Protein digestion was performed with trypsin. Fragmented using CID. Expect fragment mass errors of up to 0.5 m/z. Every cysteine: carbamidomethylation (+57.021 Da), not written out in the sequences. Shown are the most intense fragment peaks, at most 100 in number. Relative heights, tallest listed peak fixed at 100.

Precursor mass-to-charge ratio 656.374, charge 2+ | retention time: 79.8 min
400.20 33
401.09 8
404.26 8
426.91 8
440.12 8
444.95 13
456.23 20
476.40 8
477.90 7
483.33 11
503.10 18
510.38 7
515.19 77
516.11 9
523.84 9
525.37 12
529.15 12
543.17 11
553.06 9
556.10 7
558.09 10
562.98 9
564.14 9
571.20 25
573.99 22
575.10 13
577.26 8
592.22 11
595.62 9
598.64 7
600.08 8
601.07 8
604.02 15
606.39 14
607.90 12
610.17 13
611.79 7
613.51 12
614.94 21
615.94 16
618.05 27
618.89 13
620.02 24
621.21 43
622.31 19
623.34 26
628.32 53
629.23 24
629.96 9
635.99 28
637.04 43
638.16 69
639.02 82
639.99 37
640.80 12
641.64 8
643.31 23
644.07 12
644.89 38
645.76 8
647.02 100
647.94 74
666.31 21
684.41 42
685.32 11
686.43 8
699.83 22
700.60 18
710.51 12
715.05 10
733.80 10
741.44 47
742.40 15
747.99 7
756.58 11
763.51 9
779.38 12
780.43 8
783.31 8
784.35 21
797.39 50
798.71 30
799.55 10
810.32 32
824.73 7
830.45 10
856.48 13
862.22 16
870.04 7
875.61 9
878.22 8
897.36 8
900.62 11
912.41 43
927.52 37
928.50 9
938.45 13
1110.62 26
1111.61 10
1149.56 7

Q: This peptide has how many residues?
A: Length: 12 residues.

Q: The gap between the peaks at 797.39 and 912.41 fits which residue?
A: Gap of 115.02 observed, consistent with residue mass 115.03 for aspartate (D).

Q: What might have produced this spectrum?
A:
1. ALSLWILDPAGR, 0.99

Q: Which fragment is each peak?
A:
647.02  precursor-H2O^2
515.19  y(5)
628.32  y(6)
797.39  b(7)
741.44  y(7)
912.41  b(8)
684.41  b(6)
927.52  y(8)
400.20  y(4)
1110.62  y(10)-NH3
629.23  y(6)+i
742.40  y(7)+i
685.32  b(6)+i
1111.61  y(10)-NH3+i
516.11  y(5)+i
928.50  y(8)+i
401.09  y(4)+i
611.79  y(11)-H2O^2

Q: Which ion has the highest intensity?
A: What appears at m/z 647.02 is precursor-H2O^2, namely the whole peptide after loss of water.